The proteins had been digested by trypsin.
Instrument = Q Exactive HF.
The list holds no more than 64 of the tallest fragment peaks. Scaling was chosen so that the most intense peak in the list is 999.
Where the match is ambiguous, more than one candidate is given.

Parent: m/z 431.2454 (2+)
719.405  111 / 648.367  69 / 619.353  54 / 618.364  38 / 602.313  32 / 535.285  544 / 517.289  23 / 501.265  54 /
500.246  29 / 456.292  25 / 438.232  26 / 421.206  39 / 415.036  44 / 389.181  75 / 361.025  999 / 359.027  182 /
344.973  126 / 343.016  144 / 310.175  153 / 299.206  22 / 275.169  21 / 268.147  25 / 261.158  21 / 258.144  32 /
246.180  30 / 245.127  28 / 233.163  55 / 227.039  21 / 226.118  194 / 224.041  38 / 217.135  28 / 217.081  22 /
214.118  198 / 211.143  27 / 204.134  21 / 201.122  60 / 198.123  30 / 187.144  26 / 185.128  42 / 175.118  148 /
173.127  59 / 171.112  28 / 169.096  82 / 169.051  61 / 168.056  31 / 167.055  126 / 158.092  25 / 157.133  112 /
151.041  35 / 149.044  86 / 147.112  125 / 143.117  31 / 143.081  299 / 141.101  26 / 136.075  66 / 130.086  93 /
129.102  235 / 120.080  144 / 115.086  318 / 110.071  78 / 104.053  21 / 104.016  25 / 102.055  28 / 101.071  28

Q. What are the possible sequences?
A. AAALPQYK (firm)

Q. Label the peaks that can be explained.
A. 101.071 is imm Q | 115.086 is a2 | 129.102 is y1-H2O | 130.086 is y1-NH3 | 136.075 is imm Y | 143.081 is b2 | 147.112 is y1 | 214.118 is b3 | 268.147 is y4++ | 310.175 is y2 | 389.181 is PQY internal | 421.206 is y3-NH3 | 438.232 is y3 | 535.285 is y4 | 648.367 is y5 | 719.405 is y6

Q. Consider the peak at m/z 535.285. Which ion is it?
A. The ion observed at m/z 535.285 is y4. It represents the last 4 residues (PQYK), charge 1+.

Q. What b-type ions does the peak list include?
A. b2 and b3.

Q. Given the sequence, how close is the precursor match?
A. m/z (calc) = 431.2451; error = +0.7 ppm.

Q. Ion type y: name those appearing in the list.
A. y1, y2, y3, y4, y5 and y6.